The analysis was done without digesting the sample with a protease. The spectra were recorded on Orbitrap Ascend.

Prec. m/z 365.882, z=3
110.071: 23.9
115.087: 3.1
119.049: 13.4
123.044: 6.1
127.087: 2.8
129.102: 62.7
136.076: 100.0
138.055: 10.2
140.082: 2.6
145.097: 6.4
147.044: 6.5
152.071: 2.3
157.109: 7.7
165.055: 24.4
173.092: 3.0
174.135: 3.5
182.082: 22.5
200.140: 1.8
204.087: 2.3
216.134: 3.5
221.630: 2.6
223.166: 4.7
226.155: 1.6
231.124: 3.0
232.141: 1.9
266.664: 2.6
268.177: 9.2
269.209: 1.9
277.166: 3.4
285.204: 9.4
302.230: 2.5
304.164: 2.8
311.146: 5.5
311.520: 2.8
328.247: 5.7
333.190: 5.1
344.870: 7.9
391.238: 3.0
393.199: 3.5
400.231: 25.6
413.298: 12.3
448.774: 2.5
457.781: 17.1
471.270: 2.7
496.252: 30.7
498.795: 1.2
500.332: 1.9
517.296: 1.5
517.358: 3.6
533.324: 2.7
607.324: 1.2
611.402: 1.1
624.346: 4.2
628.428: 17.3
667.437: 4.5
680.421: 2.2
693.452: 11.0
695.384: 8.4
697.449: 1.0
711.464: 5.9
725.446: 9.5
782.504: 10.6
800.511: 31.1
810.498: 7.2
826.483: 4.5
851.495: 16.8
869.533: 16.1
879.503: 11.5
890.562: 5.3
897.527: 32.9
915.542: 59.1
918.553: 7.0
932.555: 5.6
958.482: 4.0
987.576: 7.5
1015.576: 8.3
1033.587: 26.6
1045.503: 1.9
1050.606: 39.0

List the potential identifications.
RKKSKTANY, firm

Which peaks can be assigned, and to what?
182.082 (y(1)); 285.204 (b(2)); 413.298 (b(3)); 500.332 (b(4)); 628.428 (b(5)); 800.511 (b(7)); 457.781 (b(8)++); 268.177 (b(2)-NH3); 611.402 (b(5)-NH3); 711.464 (b(6)-H2O); 782.504 (b(7)-H2O); 897.527 (b(8)-NH3); 448.774 (b(8)-H2O++); 136.076 (immonium Y)